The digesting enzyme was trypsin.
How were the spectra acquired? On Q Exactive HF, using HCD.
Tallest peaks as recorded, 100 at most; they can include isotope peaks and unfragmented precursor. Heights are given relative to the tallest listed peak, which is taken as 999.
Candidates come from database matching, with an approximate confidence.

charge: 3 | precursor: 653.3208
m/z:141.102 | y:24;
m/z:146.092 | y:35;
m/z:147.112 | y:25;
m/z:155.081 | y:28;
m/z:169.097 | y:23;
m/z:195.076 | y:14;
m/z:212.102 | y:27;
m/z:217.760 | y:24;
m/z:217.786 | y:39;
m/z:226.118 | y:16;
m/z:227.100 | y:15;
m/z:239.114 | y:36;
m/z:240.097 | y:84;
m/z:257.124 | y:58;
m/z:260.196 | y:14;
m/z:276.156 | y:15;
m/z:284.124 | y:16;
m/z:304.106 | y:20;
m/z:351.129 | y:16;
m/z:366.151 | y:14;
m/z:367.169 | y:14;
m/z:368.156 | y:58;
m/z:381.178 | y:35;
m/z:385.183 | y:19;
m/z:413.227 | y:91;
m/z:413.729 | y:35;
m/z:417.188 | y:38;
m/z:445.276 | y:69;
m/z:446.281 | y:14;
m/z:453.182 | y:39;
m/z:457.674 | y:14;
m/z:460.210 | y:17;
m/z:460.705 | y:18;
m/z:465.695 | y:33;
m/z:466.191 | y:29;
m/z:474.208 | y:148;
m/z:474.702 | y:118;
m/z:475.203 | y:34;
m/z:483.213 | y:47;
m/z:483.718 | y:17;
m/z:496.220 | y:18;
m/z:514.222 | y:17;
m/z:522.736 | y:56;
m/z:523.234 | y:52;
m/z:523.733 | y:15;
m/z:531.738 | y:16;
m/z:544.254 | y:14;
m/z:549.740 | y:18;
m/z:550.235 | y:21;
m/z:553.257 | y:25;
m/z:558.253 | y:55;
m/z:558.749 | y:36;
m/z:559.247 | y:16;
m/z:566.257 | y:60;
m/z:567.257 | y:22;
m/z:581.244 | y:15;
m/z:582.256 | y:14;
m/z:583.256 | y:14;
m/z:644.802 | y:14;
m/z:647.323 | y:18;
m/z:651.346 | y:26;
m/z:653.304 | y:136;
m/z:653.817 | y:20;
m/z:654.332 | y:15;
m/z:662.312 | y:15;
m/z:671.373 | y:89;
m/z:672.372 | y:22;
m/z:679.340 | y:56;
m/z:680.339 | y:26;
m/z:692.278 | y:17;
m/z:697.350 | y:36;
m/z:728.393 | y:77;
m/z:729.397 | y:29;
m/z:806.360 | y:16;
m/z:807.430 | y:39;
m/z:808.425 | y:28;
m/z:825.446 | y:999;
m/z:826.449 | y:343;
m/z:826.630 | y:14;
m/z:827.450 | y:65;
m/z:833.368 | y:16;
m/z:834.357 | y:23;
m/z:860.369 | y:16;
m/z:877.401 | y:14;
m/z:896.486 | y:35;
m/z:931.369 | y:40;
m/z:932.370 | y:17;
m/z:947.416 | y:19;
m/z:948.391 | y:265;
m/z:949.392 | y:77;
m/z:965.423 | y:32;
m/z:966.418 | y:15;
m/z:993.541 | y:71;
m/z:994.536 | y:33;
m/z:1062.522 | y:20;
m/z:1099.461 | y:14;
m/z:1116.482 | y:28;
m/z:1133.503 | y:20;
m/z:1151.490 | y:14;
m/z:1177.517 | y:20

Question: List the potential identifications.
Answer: QQQQSHNNPAPGPEGQLK
Confidence in the match: high

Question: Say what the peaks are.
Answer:
m/z 825.446: y8
m/z 826.449: y8 13C
m/z 948.391: b8-NH3
m/z 474.208: b8-H2O²⁺
m/z 474.702: b8-NH3²⁺
m/z 413.227: y8²⁺
m/z 671.373: y6
m/z 240.097: b2-NH3
m/z 949.392: b8-NH3 13C
m/z 728.393: y7
m/z 993.541: y10
m/z 445.276: y4
m/z 827.450: y8 13C2
m/z 566.257: int(PGPEGQ)
m/z 257.124: b2
m/z 368.156: b3-NH3
m/z 522.736: b9-H2O²⁺
m/z 558.253: b10-H2O²⁺
m/z 523.234: b9-H2O²⁺ 13C
m/z 483.213: b8²⁺
m/z 807.430: y8-H2O
m/z 453.182: int(SHNN)
m/z 417.188: b7-H2O²⁺
m/z 558.749: b10-H2O²⁺ 13C
m/z 239.114: b2-H2O
m/z 381.178: int(PGPE)
m/z 413.729: y8²⁺ 13C
m/z 896.486: y9
m/z 475.203: b8-NH3²⁺ 13C
m/z 965.423: b8
m/z 729.397: y7 13C
m/z 1116.482: b10-NH3
m/z 155.081: int(PG)
m/z 212.102: int(NP)
m/z 147.112: y1
m/z 141.102: int(PA-CO)
m/z 834.357: b7-NH3
m/z 169.097: int(PA)
m/z 672.372: y6 13C
m/z 567.257: int(PGPEGQ) 13C
m/z 1133.503: b10
m/z 947.416: b8-H2O
m/z 385.183: b3
m/z 647.323: precursor-H2O³⁺
m/z 496.220: b4-NH3
m/z 483.718: b8²⁺ 13C
m/z 833.368: b7-H2O
m/z 531.738: b9²⁺
m/z 226.118: int(APG)
m/z 559.247: b10-H2O²⁺ 13C2
m/z 284.124: int(GPE)
m/z 966.418: b8 13C
m/z 523.733: b9-H2O²⁺ 13C2
m/z 260.196: y2
m/z 367.169: b3-H2O
m/z 446.281: y4 13C
m/z 582.256: b5-H2O
m/z 366.151: int(HNN)

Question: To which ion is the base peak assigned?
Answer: m/z 825.446 corresponds to y8, i.e. the last 8 residues (PGPEGQLK), charge 1+.

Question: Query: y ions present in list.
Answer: y1, y2, y4, y6, y7, y8, y9 and y10.